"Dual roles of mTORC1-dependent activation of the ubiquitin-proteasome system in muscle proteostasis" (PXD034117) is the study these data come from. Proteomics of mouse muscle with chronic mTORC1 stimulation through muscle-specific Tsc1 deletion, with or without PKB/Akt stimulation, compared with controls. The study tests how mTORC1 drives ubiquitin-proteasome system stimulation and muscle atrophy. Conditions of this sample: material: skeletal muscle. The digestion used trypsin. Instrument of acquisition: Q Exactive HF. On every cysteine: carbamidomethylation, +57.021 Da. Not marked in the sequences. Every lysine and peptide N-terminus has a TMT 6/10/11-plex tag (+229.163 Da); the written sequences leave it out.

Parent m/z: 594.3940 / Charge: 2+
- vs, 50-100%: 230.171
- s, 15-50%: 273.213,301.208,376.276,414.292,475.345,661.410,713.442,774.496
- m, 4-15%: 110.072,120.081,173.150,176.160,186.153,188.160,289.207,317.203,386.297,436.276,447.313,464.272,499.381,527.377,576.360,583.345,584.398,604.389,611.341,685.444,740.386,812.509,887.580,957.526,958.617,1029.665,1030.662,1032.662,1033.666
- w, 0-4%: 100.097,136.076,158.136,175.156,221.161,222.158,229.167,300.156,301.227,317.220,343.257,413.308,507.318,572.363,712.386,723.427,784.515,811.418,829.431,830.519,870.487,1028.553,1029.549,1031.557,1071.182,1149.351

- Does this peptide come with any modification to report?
  No modifications to list.

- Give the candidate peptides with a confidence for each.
  1) AILGEVK (0.99)

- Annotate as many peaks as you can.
  230.171 cleaved tag
273.213 a1
300.156 int LGE
301.208 b1
376.276 y1
386.297 a2
414.292 b2
475.345 y2
499.381 a3
527.377 b3
584.398 b4
604.389 y3
661.410 y4
685.444 a5
713.442 b5
774.496 y5
784.515 a6
812.509 b6
887.580 y6

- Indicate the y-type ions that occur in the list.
  y1, y2, y3, y4, y5 and y6.

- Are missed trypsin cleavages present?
  No site was missed.

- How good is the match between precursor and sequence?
  Taking 594.3918 as the calculated m/z, the error equals +3.7 ppm.